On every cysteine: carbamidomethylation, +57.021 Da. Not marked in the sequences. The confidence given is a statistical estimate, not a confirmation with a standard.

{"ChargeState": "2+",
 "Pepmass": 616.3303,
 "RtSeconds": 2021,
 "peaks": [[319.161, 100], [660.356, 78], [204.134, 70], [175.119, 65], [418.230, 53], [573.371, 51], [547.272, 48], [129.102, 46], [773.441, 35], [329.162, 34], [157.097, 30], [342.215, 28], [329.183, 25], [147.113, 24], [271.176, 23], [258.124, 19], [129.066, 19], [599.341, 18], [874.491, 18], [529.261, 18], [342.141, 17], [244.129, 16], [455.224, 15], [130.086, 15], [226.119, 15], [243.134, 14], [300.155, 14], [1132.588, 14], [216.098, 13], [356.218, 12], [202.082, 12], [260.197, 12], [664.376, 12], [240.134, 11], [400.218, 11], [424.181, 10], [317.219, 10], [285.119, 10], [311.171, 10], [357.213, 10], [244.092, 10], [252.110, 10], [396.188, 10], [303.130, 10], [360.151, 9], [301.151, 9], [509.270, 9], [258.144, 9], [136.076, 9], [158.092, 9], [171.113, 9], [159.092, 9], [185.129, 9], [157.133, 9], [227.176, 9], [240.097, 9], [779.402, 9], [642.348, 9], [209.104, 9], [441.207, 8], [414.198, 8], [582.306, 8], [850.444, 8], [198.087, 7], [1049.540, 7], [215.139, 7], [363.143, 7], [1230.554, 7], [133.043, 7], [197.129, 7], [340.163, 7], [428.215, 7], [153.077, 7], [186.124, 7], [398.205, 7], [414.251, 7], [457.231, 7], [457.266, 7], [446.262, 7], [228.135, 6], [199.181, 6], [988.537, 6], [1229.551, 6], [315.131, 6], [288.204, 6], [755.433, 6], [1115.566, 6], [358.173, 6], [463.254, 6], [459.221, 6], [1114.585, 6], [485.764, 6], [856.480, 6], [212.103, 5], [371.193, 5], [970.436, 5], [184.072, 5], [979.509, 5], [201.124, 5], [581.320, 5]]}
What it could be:
1. VGSNTIIEVN(+0.98)GK (high, 99%)
Formula: C52H90N14O20 | Calculated mass: 1230.6456 Da | Matched intensity: 56% | Backbone bonds with an ion: 11 of 11 | Protein: Septin-7 (SEPTIN7, Q16181) | Position in protein: 249-260 | Organism: Homo sapiens | Stretches of unproven order: none
Peak assignments:
m/z 129.102: a2
m/z 130.086: y1-NH3
m/z 147.113: y1
m/z 157.097: b2
m/z 184.072: int(SN-H2O)
m/z 186.124: y2-H2O
m/z 197.129: int(TI-H2O)
m/z 198.087: int(NT-H2O)
m/z 199.181: int(II-CO)
m/z 202.082: int(SN)
m/z 204.134: y2
m/z 215.139: int(TI)
m/z 216.098: int(NT)
m/z 226.119: b3-H2O
m/z 227.176: int(II)
m/z 243.134: int(IE)
m/z 244.129: b3
m/z 285.119: int(SNT-H2O)
m/z 301.151: y3-H2O
m/z 303.130: int(SNT)
m/z 311.171: int(NTI-H2O)
m/z 319.161: y3
m/z 329.183: int(NTI)
m/z 340.163: b4-H2O
m/z 356.218: int(IIE)
m/z 358.173: b4
m/z 360.151: int(GSNT)
m/z 400.218: y4-H2O
m/z 418.230: y4
m/z 441.207: b5-H2O
m/z 457.231: int(IEVN(+0.98))
m/z 457.266: int(TIIE)
m/z 459.221: b5
m/z 485.764: y9-H2O^2
m/z 529.261: y5-H2O
m/z 547.272: y5
m/z 642.348: y6-H2O
m/z 660.356: y6
m/z 755.433: y7-H2O
m/z 773.441: y7
m/z 856.480: y8-H2O
m/z 874.491: y8
m/z 988.537: y9
m/z 1115.566: y11-NH3
m/z 1132.588: y11

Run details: Taxonomy: Homo sapiens. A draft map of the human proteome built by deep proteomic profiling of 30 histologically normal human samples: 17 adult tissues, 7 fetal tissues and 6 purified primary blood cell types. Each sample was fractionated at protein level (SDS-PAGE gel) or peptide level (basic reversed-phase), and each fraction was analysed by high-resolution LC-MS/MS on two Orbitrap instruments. Conditions of this sample: clinical group: histologically normal; time: adult; material: CD4+ T cells; extract: basic reversed-phase peptide fractionation; method: basic reversed-phase fractionation, LTQ Orbitrap Elite; fraction: 16. Dissociation method: HCD.